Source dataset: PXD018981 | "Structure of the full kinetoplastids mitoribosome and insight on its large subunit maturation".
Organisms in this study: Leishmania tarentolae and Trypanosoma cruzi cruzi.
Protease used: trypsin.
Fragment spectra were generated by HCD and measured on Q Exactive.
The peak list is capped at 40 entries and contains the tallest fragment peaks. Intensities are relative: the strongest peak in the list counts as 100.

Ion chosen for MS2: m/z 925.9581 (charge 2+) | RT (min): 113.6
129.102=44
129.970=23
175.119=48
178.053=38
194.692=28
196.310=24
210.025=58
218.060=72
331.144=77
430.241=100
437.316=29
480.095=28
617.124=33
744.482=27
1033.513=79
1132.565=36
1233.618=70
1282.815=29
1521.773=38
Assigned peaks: {"175.119": "y1", "430.241": "y4", "1033.513": "y9", "1132.565": "y10", "1233.618": "y11", "218.060": "b2", "331.144": "b3"}
First choice: C[Carbamidomethyl]GITSVTVNFDQVPSAR, 0.90
Molecular formula: C78H127N23O27S
Calculated mass: 1849.8992 Da
Mass error: +1.3 ppm
Backbone bonds with an ion: 7 of 16
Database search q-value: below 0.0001
From protein: Uncharacterized protein (LtaPh_2503900, A0A640KN77)
Protein positions: 61-77
Measured neutral mass: 1849.902 Da
Order not fixed by the main ion series: C1-G2, T4-V6, N9-V13, P14-A16